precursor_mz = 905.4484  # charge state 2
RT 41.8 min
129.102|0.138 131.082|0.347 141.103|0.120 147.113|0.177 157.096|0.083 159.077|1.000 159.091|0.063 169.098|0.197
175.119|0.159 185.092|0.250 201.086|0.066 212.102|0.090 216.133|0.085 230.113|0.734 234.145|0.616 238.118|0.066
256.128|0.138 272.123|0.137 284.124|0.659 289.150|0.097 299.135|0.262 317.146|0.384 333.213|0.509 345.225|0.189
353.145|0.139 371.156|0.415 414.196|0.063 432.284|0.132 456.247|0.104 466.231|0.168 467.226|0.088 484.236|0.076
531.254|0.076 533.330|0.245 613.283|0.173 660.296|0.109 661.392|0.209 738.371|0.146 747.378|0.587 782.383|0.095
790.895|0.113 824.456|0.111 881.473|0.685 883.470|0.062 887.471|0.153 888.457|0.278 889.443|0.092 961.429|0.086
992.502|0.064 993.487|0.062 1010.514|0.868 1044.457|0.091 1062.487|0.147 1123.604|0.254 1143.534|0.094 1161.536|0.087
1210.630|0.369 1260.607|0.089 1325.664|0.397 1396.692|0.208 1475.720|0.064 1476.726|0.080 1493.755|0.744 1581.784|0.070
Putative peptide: SAASPADSIEGYQTVVSK, very high
Modifications: none; From protein: non-specific serine/threonine protein kinase (FRAAL6867, Q0RAQ0); Location: 604-621; Protein's organism: Frankia alni; Order not fixed by the main ion series: S1-A2
Fragment assignments: [(147.113, "y1 +K"), (234.145, "y2 +S"), (333.213, "y3 +V"), (432.284, "y4 +V"), (533.330, "y5 +T"), (661.392, "y6 +Q"), (824.456, "y7 +Y"), (881.473, "y8 +G"), (1010.514, "y9 +E"), (1123.604, "y10 +I"), (1210.630, "y11 +S"), (1325.664, "y12 +D"), (1396.692, "y13 +A"), (1493.755, "y14 +P"), (747.378, "y14(2+)"), (790.895, "y15(2+) +S"), (159.077, "b2 +SA"), (230.113, "b3 +A"), (317.146, "b4 +S"), (414.196, "b5 +P"), (129.102, "y1-H2O"), (216.133, "y2-H2O"), (992.502, "y9-H2O"), (993.487, "y9-NH3"), (1476.726, "y14-NH3"), (738.371, "y14-H2O(2+)"), (212.102, "b3-H2O"), (299.135, "b4-H2O"), (467.226, "b6-H2O"), (131.082, "a2"), (289.150, "a4"), (141.103, "internal PA-CO"), (157.096, "internal SP-CO"), (169.098, "internal PA"), (185.092, "internal SP"), (238.118, "internal ASP-H2O"), (256.128, "internal ASP"), (284.124, "internal PAD"), (371.156, "internal SPAD"), (613.283, "internal PADSIE")]

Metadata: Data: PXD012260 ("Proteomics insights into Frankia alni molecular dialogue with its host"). organism=Frankia alni ACN14a. Recorded for this sample: strain: ACN14a. Proteins were subjected to digestion with trypsin. Instrument | Q Exactive.